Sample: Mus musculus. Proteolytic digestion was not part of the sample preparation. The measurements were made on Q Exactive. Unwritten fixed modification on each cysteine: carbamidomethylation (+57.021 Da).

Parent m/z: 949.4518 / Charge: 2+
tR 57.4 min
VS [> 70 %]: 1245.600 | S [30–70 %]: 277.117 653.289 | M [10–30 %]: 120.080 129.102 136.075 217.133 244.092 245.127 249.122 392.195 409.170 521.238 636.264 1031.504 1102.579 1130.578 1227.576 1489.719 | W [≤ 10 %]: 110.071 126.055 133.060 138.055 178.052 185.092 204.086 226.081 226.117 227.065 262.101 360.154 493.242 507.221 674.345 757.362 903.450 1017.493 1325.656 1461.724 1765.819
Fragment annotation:
133.06 y1 +N
262.10 y2 +E
409.17 y3 +F
653.29 y5 +PF
674.35 b6
903.45 b8 +TQ
1017.49 b9 +N
1130.58 b10 +L
1245.60 b11 +D
1489.72 b13 +PF
1765.82 b15 +FE
244.09 y2-H2O
636.26 y5-NH3
1102.58 a10
1461.72 a13
217.13 int PF-CO
245.13 int PF
249.12 int FE-CO
277.12 int FE
360.15 int DPF
392.20 int PFF
507.22 int DPFF
521.24 int PFFE
120.08 immonium F
Interpretation: VDTTTRTQNLDPFFEN - secure, 99%
Chemical formula: C82H124N22O30; Bond coverage: 8 of 15; Protein: Keratin, type II cytoskeletal 1 (Krt1, P04104); Protein positions: 226-241; Protein's organism: Mus musculus; Observed mass: 1896.889 Da; Residues whose order the peaks leave open: V1-R6, T7-Q8, P12-F13